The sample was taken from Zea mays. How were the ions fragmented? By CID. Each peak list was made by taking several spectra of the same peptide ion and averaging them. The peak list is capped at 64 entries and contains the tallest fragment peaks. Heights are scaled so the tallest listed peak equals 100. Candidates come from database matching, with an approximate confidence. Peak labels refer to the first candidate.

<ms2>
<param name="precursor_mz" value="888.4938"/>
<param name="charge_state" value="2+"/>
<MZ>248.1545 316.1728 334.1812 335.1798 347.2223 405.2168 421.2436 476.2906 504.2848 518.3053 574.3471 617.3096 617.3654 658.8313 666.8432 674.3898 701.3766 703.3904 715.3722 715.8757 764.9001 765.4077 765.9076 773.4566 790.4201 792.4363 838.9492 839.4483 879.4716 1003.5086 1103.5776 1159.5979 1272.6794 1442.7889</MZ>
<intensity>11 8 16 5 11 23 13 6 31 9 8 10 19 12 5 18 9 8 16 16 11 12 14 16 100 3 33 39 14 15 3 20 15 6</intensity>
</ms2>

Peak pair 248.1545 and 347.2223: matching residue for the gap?
The step is 99.0678; valine (V) has residue mass 99.0684 and matches it.

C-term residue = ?
K, lysine.

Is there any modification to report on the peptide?
No.

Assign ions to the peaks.
248.1545 = y2 | 347.2223 = y3 | 574.3471 = y5 | 703.3904 = y6 | 1003.5086 = y8 | 1159.5979 = y10 | 1272.6794 = y11 | 1442.7889 = y13 | 790.4201 = y14^2 | 838.9492 = y15^2 | 334.1812 = b3 | 405.2168 = b4 | 504.2848 = b5 | 617.3654 = b6 | 674.3898 = b7 | 773.4566 = b8 | 658.8313 = b12^2 | 715.3722 = b13^2 | 764.9001 = b14^2 | 316.1728 = b3-H2O | 476.2906 = a5 | 879.4716 = precursor-H2O^2 | 421.2436 = HAVI internal | 518.3053 = PHAVI internal | 335.1798 = b3 iso1 | 715.8757 = b13^2 iso1 | 765.4077 = b14^2 iso1 | 765.9076 = b14^2 iso2 | 839.4483 = y15^2 iso1

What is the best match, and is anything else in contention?
1) VPHAVIGVYHENIVTK: almost certain, 99%